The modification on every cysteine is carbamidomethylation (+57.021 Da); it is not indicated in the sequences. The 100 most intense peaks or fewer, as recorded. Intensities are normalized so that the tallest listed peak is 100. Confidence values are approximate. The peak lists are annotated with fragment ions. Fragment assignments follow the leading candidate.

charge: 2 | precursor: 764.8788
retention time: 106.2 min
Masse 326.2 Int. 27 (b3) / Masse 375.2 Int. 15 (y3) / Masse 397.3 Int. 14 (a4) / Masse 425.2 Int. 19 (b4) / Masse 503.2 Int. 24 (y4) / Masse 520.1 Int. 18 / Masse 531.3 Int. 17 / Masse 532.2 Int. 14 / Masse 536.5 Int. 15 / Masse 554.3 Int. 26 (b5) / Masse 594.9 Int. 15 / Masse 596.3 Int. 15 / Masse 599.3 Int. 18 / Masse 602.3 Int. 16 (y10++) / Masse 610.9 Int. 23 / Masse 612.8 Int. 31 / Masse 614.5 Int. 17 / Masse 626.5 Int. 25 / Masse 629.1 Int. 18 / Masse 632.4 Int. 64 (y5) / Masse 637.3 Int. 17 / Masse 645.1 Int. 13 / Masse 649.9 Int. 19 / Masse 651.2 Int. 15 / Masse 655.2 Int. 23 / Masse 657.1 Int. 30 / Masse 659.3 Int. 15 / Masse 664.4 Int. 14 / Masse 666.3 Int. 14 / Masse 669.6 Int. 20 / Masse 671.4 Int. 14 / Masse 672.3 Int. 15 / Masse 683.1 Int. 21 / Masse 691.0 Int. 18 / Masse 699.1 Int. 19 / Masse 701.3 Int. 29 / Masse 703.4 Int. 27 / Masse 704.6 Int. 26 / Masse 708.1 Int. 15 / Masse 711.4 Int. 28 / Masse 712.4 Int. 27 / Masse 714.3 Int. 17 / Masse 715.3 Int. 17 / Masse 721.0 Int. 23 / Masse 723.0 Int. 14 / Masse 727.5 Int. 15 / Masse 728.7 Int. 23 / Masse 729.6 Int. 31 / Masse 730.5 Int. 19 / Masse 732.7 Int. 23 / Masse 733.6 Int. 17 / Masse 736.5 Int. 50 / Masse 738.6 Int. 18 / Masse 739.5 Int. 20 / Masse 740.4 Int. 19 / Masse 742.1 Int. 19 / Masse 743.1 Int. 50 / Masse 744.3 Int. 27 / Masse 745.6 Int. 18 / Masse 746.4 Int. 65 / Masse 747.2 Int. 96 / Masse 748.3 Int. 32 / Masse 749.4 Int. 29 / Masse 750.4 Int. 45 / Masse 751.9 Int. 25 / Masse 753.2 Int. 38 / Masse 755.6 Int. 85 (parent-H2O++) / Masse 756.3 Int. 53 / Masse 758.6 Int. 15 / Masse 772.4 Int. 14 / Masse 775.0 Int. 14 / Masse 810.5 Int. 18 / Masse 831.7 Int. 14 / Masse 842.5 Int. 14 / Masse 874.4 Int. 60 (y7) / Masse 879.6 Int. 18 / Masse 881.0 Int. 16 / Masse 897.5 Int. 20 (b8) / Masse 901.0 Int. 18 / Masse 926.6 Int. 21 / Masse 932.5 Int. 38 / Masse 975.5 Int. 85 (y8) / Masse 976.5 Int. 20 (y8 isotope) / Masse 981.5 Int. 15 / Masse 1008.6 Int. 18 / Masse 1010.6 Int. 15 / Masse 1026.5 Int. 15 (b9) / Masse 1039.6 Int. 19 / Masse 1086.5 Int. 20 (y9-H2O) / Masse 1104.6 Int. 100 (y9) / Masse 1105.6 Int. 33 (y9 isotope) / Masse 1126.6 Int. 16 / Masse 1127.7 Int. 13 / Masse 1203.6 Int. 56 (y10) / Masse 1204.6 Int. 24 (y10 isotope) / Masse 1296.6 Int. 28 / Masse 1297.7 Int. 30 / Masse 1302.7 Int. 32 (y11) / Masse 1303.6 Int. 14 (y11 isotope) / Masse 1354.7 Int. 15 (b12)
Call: PEVVETIEEQAER, probability 0.99
Modified residues: none
Theoretical neutral mass: 1527.7417 Da
Precursor mass error: +0.9 ppm
Explained intensity: 30%
Protein's organism: Escherichia coli
Termini: one end was not made by the enzyme
Residues the ladder does not order: P1-E2, I7-E8, A11-E12

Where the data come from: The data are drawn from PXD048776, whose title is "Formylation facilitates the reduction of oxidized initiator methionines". The sample material stems from Escherichia coli. Sample details: method: C18 nanoLC, Orbitrap Fusion Lumos, positive mode, DDA CID. The proteins had been digested by trypsin. Fragmentation was carried out by CID. MS2 resolution: low (0.5 m/z tolerance).